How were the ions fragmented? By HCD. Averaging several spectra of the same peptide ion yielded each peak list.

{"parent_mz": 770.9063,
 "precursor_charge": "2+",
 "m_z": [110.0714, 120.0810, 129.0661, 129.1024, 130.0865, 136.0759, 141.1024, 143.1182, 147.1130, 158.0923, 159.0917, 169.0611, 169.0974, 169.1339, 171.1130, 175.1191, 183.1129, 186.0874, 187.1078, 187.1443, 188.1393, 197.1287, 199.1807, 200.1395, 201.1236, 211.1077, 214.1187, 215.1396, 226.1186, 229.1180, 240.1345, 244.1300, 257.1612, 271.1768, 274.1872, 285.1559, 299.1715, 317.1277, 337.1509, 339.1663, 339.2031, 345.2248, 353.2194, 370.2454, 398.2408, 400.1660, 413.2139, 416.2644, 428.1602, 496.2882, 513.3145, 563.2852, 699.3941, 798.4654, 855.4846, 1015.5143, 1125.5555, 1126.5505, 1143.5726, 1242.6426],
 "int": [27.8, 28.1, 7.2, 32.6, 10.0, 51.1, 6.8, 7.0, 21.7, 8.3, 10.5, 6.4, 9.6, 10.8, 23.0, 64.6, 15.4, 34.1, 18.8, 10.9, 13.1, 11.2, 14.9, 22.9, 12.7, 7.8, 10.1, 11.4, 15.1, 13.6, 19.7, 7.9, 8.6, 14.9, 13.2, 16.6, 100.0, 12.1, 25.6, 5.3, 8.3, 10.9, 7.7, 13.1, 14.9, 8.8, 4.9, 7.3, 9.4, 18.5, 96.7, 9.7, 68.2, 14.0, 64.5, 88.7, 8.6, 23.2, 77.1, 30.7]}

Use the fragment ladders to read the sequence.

Precursor at m/z 770.9063 and 2+, hence neutral mass 1539.798 Da.

The y series is read from the C-terminus and starts from water plus a proton (19.018):
y1 175.1191: +156.1013 = R
y2 274.1872: +99.0681 = V
y3 345.2248: +71.0376 = A
y4 416.2644: +71.0396 = A
y5 513.3145: +97.0501 = P
y6 699.3941: +186.0796 = W
y7 798.4654: +99.0713 = V
y8 855.4846: +57.0192 = G
y(n) 1015.5143: +160.0297 = a mass that would fit C + G
y(n) 1143.5726: +128.0583 = Q
y(n) 1242.6426: +99.0700 = V
From: last y ion; to: whole peptide (MH+); difference: 298.16 = an unresolved gap

The b ladder begins at 1.007 (a proton) and is read from the N-terminus:
b2 171.1130: +170.1057 = a mass that would fit A + V, or G + L/I
b3 299.1715: +128.0585 = Q
b4 398.2408: +99.0693 = V
b(n) 1125.5555: +727.3147 = an unresolved gap

Reading, N- to C-terminus: <170.1057>QVQ<160.0297>GVWPAAVR (unresolved stretches are given as masses).

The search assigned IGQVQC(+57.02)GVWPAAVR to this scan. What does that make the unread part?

IG weighs 170.106, for the gap of 170.1057.
C(+57.02) weighs 160.031, for the gap of 160.0297.
Calculated mass 1539.798 Da; observed 1539.798 Da.

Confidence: 0.99
Matched peaks:
141.1024  PA-CO internal
143.1182  a2
158.0923  y1-NH3
159.0917  imm. W
169.0974  PA internal
171.1130  b2
175.1191  y1
186.0874  GQ internal
240.1345  PAA internal
257.1612  y2-NH3
271.1768  a3
274.1872  y2
285.1559  GQV internal
299.1715  b3
317.1277  C(+57.02)GV internal
339.2031  PAAV internal
345.2248  y3
370.2454  a4
398.2408  b4
413.2139  GQVQ internal
416.2644  y4
496.2882  y5-NH3
513.3145  y5
699.3941  y6
798.4654  y7
855.4846  y8
1015.5143  y9
1125.5555  b10
1126.5505  y10-NH3
1143.5726  y10
1242.6426  y11